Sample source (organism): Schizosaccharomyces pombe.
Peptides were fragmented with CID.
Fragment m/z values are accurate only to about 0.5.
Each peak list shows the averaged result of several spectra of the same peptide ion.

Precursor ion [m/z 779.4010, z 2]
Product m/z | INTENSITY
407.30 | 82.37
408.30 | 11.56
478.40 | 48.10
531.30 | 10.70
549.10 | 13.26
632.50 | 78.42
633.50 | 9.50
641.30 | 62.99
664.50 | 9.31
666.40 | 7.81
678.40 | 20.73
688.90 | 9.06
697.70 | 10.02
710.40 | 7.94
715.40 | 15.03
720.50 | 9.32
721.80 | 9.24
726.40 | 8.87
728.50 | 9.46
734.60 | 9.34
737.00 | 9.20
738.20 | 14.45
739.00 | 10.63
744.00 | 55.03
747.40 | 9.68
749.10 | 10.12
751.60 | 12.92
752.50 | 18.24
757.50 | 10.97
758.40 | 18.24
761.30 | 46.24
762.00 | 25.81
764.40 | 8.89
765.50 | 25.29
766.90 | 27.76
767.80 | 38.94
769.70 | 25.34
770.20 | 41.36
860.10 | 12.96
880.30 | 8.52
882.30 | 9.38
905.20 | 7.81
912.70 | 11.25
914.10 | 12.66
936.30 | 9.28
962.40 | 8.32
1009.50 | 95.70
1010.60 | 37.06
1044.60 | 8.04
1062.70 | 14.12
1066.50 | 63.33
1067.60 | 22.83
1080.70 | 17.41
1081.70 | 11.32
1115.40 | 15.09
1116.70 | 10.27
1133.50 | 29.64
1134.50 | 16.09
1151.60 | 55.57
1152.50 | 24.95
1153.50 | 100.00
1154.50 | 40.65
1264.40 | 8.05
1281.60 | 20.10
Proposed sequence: YLQSGPFSSIAPYK - confident
Modifications: none
Chemical formula: C74H108N16O21
Protein: Chromatin structure-remodeling complex subunit rsc58 (rsc58, Q10412)
Position in protein: 204-217
Species: Schizosaccharomyces pombe
Fragment ions: y3 = 407.30 | y3 iso1 = 408.30 | y4 = 478.40 | b5-H2O = 531.30 | b5 = 549.10 | y12++ = 641.30 | y6 = 678.40 | y7-H2O = 747.40 | y7 = 765.50 | precursor-H2O++ = 770.20 | b8 = 880.30 | y9 = 1009.50 | y9 iso1 = 1010.60 | y10 = 1066.50 | y10 iso1 = 1067.60 | b10 = 1080.70 | b10 iso1 = 1081.70 | b11-H2O = 1133.50 | b11-H2O iso1 = 1134.50 | b11 = 1151.60 | b11 iso1 = 1152.50 | y11 = 1153.50 | y11 iso1 = 1154.50 | y12 = 1281.60